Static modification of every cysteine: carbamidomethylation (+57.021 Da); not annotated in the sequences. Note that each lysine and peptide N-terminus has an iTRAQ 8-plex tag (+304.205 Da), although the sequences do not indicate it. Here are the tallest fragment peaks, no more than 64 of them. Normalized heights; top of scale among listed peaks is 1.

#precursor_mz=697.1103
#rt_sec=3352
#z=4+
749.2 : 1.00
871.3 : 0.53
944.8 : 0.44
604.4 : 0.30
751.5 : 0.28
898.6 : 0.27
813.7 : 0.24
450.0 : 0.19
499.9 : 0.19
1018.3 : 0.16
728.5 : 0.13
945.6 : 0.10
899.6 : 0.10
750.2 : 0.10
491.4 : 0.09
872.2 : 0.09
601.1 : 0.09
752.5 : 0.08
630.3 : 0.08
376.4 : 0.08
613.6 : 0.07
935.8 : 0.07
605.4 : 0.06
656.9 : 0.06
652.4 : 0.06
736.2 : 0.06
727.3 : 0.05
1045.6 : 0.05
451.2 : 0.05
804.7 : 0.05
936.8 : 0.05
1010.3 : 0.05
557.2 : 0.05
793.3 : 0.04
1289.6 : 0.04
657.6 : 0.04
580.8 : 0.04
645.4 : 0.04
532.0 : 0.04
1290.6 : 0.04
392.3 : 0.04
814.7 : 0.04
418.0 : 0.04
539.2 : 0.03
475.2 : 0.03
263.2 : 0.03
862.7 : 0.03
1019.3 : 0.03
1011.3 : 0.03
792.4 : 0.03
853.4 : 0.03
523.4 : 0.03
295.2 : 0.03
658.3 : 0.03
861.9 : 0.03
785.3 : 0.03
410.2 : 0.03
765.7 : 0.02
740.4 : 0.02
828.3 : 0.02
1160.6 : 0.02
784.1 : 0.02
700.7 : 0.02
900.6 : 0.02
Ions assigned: 749.2 -> y10 2+, 871.3 -> y12 2+, 944.8 -> y13 2+, 604.4 -> b3, 751.5 -> b4, 898.6 -> b5, 813.7 -> y11 2+, 450.0 -> b5 2+, 499.9 -> y10 3+, 1018.3 -> y14 2+, 728.5 -> b10-H2O 2+ or y15 3+, 899.6 -> b5 13C, 491.4 -> b2, 752.5 -> b4 13C, 630.3 -> y13 3+, 376.4 -> b1, 605.4 -> b3 13C, 656.9 -> y8 2+, 1045.6 -> b6, 1289.6 -> b8, 532.0 -> y6 2+, 1290.6 -> b8 13C, 418.0 -> y4 2+, 853.4 -> b12-H2O 2+, 1160.6 -> b7, 700.7 -> y9 2+
Matches:
1. ADIFM(ox)FDEPSSYLDVKQR | 99%
Modified residues: oxidation on M5
Theoretical neutral mass: 2784.4254 Da
Mass error: -4.8 ppm
Intensity explained: 73%
Bond coverage: 12 of 17
Protein match: ATP-binding cassette sub-family E member 1 (Abce1, A6IYH8)
Residues: 235-252
Observed mass: 2784.412 Da
Order taken from the database: S11-Y12, L13-D14, V15-R18

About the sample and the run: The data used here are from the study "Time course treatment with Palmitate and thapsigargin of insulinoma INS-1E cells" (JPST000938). The sample analysed here came from Rattus rattus. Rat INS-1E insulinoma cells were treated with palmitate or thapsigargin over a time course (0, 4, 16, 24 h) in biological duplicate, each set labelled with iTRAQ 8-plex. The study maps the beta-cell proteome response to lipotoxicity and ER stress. Proteins digested, iTRAQ 8-plex labelled, pooled, fractionated by liquid chromatography (fractions each run separately), analysed by LC-MS/MS on LTQ Orbitrap Velos. Experimental condition: material: INS-1E insulinoma cells; strain: INS-1E. Peptides were generated by digestion with trypsin. Run on LTQ Orbitrap Velos, fragmented with CID. Fragment tolerance: 0.5 m/z.